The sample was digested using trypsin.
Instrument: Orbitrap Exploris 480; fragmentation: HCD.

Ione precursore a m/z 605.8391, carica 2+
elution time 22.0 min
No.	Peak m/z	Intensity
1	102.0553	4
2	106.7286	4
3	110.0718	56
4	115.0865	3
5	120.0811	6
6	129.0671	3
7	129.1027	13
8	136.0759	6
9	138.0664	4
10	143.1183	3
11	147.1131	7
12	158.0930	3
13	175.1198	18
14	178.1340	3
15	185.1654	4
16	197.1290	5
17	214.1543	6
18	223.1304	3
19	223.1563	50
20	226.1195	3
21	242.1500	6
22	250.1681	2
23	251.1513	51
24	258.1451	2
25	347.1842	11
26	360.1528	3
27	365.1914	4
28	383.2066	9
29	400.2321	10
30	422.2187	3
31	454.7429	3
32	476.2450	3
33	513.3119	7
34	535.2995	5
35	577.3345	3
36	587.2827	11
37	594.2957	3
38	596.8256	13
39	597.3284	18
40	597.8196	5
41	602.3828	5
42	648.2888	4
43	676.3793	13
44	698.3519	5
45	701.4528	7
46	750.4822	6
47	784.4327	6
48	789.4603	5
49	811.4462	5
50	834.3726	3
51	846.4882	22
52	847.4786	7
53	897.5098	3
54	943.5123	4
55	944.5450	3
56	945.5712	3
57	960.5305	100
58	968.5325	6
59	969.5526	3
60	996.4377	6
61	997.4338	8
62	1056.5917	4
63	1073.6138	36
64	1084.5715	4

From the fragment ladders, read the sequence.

From precursor m/z 605.8391 and charge 2+, the neutral mass comes to 1209.664 Da.

y series, reading in from the C-terminus, initial value water plus a proton (19.018):
y1 175.1198: +156.1020 = R
y3 400.2321: +225.1123 = a gap (could be P + Q, in either order)
y4 513.3119: +113.0798 = L/I
y5 676.3793: +163.0674 = Y
y6 789.4603: +113.0810 = L/I
y7 846.4882: +57.0279 = G
y8 960.5305: +114.0423 = N
y9 1073.6138: +113.0833 = L/I
Gap from the last y ion to MH+: 137.06 = H

b ions: N-terminus first, starting mass one proton (1.007):
b2 251.1513: +250.1440 = a gap (could be H + L/I, in either order)
b3 365.1914: +114.0401 = N
b4 422.2187: +57.0273 = G
b5 535.2995: +113.0808 = L/I
b7 811.4462: +276.1467 = a gap (could be L/I + Y, in either order)
Last b -> MH+ - H2O (whole peptide): 381.21 = a gap (residues unknown)

Reading, N- to C-terminus: HLNGLYL(225.1123 Da)R (unresolved stretches are given as masses). L = Leu or Ile.

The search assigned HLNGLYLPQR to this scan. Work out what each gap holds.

225.1123 Da is PQ, whose residues add up to 225.111.
Its calculated mass is 1209.662 Da, and the precursor gives 1209.664.

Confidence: firm, 99%
Identified fragments: y1 175.1198, y3 400.2321, y4 513.3119, y5 676.3793, y6 789.4603, y7 846.4882, y8 960.5305, y9 1073.6138, b2 251.1513, b3 365.1914, b4 422.2187, b5 535.2995, b7 811.4462, y1-17 158.0930, y3-17 383.2066, y8-17 943.5123, y9-17 1056.5917, b3-18 347.1842, a2 223.1563, parent-18^2+ 596.8256, parent-17^2+ 597.3284, int PQ 226.1195, H immonium 110.0718, Y immonium 136.0759